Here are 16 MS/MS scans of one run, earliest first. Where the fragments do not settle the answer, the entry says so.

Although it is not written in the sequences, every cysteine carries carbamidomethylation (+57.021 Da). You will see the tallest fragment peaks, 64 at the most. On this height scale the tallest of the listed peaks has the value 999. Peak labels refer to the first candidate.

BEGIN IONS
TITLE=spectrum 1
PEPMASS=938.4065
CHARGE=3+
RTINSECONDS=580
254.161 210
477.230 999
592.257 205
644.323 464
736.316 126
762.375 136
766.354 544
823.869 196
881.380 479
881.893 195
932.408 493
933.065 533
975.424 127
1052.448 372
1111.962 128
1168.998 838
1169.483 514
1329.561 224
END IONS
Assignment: not identified

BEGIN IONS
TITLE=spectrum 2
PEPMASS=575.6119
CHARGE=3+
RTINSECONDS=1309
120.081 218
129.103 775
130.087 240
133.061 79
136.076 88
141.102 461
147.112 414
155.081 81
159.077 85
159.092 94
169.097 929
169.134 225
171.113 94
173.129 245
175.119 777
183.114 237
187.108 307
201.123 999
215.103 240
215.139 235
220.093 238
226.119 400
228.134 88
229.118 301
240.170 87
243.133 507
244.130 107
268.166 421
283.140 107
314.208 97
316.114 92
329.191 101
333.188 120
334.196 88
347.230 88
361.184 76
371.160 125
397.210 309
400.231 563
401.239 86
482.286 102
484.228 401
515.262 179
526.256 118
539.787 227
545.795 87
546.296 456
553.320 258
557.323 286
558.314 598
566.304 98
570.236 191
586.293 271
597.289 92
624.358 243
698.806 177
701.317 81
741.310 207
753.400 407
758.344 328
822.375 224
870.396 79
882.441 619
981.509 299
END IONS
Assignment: unassigned

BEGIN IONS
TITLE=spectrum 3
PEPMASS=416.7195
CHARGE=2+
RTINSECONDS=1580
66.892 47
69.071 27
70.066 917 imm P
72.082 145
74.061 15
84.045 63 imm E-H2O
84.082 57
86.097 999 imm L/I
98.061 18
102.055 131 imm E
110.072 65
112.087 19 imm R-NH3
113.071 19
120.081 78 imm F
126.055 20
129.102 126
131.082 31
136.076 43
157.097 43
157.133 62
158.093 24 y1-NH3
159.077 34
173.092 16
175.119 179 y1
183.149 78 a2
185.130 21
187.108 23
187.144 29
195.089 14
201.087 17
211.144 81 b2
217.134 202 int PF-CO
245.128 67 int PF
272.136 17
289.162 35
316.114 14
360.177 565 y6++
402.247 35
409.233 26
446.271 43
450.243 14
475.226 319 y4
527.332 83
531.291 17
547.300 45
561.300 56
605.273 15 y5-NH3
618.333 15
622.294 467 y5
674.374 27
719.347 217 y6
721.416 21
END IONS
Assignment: IPFGNER (about even)

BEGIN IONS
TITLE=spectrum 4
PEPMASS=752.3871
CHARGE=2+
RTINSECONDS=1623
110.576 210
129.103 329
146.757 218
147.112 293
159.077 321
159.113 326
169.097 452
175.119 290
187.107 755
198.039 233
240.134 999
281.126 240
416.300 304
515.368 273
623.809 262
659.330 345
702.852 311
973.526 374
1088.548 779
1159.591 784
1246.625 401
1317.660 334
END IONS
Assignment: unidentified

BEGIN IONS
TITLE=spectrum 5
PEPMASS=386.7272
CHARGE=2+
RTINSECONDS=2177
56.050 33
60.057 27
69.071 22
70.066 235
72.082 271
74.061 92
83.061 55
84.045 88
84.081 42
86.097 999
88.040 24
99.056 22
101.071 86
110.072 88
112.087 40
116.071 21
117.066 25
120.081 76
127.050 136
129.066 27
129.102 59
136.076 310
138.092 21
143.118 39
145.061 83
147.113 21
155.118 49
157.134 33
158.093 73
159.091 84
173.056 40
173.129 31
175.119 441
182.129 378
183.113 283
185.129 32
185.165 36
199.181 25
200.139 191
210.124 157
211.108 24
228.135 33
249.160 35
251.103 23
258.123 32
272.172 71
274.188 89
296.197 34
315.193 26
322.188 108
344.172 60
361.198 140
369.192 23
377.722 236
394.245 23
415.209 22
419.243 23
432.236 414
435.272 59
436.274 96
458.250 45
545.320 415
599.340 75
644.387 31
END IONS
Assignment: no confident match

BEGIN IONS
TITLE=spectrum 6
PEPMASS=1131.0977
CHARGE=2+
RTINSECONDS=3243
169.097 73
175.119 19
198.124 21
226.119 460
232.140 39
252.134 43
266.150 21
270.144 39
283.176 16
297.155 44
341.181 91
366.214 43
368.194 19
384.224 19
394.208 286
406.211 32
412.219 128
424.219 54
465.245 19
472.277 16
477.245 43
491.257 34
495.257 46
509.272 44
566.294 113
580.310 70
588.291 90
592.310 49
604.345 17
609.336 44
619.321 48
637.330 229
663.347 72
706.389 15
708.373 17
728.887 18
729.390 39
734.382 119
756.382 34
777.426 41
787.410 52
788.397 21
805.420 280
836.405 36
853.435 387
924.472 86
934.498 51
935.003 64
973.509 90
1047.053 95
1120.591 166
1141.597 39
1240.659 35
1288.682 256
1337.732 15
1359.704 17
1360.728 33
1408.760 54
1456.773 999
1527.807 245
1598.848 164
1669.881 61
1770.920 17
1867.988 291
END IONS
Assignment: no reliable match

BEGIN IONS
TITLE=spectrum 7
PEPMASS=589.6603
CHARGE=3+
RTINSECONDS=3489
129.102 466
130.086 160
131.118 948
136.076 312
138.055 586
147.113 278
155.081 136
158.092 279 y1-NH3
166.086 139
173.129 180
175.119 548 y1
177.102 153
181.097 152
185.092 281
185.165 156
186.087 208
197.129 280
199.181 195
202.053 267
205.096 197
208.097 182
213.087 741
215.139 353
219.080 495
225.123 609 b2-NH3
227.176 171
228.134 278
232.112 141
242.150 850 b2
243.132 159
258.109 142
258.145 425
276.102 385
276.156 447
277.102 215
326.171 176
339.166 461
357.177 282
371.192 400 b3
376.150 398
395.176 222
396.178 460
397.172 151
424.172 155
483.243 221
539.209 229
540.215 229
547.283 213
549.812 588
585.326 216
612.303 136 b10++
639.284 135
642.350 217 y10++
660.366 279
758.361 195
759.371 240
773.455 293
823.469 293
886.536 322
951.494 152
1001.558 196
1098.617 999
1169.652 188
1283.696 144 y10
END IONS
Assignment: QIELSERTHELKQR (less likely)

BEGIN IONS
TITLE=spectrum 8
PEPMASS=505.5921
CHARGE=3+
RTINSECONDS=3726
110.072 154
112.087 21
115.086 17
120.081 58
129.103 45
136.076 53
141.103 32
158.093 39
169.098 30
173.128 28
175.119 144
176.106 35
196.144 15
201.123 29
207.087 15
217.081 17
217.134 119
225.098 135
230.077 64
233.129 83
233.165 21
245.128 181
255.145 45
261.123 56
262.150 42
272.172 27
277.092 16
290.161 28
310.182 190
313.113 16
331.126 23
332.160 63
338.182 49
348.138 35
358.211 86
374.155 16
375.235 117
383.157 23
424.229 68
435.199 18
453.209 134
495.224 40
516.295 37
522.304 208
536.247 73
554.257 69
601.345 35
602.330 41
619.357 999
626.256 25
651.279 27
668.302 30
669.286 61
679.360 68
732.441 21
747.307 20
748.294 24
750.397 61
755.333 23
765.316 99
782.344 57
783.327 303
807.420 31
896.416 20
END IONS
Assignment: no confident match
Seems to contain ions of: HSLDTNNIPFLSR (3+), giving 175.119 y1; 225.098 b2; 262.150 y2; 338.182 b3; 375.235 y3; 453.209 b4; 522.304 y4; 554.257 b5; 619.357 y5; 668.302 b6; 732.441 y6; 782.344 b7

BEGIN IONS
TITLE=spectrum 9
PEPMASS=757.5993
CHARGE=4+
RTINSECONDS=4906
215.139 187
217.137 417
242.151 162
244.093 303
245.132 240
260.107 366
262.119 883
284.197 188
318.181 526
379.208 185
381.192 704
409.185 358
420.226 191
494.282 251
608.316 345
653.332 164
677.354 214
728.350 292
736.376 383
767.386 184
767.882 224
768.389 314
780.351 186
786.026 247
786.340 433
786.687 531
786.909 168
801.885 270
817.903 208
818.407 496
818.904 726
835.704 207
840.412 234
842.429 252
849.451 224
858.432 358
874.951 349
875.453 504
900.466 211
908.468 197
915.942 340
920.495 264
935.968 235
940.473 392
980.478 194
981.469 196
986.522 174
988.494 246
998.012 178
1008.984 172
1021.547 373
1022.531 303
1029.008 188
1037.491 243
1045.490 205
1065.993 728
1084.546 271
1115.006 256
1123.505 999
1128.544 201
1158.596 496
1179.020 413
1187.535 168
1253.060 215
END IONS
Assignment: no peptide assigned
Seems to contain ions of: GFGFIMQDGGGEDLFCHHTAIQTQGFR (4+), giving 262.119 b3; 379.208 y3; 409.185 b4; 608.316 y5; 736.376 y6; 920.495 y8; 1021.547 y9; 1158.596 y10

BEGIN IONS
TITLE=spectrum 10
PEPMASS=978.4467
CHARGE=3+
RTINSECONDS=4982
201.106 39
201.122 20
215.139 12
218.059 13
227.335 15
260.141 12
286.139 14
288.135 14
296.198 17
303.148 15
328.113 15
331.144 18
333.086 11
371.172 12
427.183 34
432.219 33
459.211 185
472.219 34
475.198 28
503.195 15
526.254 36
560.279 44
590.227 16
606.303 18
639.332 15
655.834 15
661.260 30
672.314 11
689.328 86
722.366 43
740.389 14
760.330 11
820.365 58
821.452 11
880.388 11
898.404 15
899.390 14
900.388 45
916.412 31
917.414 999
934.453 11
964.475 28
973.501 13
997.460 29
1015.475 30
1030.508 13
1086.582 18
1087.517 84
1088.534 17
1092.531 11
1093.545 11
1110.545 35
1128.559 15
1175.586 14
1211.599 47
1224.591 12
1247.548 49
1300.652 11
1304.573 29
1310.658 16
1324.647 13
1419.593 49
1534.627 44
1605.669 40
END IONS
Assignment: unknown

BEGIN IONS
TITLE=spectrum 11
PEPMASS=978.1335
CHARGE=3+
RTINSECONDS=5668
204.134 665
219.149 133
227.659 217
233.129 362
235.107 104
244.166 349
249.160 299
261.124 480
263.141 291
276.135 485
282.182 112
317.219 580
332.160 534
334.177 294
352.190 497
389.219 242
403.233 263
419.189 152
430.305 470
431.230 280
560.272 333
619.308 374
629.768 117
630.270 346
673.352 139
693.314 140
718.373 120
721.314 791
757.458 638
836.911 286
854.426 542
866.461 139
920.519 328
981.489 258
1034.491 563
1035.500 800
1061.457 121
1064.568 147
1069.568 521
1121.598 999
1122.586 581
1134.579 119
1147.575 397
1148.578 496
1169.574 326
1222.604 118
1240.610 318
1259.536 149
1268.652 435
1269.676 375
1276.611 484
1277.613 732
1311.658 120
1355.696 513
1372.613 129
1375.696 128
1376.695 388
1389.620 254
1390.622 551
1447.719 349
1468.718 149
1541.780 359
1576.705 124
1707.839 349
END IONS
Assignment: no peptide assigned

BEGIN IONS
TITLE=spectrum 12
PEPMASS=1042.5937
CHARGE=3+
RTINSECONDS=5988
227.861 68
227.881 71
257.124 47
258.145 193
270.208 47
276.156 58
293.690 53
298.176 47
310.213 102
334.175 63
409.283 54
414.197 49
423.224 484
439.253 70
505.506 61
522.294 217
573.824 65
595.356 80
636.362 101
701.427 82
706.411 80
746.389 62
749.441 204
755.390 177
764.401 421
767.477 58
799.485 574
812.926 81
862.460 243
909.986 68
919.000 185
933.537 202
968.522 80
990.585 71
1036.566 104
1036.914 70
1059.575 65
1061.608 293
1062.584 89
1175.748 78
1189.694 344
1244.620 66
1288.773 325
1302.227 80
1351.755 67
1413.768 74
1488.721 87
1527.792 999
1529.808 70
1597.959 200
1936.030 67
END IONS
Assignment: unknown

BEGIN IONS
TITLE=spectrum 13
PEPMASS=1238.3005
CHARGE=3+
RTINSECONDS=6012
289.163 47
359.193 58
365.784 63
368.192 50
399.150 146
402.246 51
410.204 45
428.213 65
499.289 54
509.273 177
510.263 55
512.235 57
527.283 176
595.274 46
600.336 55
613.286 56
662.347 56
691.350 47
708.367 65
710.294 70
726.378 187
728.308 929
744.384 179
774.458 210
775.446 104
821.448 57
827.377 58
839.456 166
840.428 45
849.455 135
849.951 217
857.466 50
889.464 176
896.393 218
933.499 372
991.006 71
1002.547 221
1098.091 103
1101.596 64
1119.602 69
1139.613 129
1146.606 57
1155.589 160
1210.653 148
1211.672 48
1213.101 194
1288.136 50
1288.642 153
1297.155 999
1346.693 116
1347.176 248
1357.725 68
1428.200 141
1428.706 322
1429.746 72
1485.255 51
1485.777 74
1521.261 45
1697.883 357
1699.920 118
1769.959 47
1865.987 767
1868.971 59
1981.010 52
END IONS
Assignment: unidentified
Seems to contain ions of: GSITSVQAIYVPADDLTDPAPATAFAHLDATTVLNR (3+), giving 289.163 y2; 359.193 b4; 402.246 y3; 744.384 b8; 1119.602 b11; 1139.613 y10; 1210.653 y11; 1357.725 y12; 1865.987 y18; 1981.010 y19

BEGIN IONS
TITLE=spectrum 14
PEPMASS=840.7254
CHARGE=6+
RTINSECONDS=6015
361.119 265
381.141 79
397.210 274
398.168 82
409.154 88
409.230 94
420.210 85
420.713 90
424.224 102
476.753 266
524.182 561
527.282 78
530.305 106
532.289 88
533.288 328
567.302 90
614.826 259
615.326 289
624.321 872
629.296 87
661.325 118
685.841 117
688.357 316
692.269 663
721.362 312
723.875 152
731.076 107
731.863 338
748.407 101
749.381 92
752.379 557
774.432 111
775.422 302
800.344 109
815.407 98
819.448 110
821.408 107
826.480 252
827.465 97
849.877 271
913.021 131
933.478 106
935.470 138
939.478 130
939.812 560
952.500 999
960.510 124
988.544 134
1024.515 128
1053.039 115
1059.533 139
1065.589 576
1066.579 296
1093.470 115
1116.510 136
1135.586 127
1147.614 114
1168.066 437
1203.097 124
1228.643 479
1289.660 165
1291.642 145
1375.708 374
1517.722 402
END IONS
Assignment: none found

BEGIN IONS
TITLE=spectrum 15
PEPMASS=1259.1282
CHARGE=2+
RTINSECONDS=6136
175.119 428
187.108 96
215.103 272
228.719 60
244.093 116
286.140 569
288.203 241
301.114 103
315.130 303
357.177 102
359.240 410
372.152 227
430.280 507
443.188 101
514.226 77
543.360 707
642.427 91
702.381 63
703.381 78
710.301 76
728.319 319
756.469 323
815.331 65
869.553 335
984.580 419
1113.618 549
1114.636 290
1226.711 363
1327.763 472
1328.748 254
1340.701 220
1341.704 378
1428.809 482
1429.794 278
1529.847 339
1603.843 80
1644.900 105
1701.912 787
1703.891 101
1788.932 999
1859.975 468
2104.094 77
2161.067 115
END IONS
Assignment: unassigned

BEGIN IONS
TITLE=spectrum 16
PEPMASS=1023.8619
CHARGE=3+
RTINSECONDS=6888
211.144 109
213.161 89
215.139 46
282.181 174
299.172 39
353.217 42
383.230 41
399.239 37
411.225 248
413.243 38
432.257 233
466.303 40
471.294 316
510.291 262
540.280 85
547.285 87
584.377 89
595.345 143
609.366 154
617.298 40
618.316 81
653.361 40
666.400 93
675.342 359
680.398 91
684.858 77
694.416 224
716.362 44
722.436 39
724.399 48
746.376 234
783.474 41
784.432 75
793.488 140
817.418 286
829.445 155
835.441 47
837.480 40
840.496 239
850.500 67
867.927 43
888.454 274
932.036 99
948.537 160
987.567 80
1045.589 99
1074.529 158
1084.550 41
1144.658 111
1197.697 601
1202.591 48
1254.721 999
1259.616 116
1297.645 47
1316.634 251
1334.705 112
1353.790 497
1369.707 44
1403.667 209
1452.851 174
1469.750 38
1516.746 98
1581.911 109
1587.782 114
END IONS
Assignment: not identified

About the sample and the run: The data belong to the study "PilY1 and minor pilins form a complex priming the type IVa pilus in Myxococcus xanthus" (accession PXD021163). Species: Myxococcus xanthus DK 1622. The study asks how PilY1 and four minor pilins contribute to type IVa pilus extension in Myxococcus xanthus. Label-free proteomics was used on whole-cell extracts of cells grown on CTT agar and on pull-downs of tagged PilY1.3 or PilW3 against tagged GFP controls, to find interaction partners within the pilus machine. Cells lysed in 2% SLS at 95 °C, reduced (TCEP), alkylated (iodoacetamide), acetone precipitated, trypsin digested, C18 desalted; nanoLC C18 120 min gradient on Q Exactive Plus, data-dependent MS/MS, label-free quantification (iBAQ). The sample: strain: DK1622 derivative. Digestion was done with trypsin.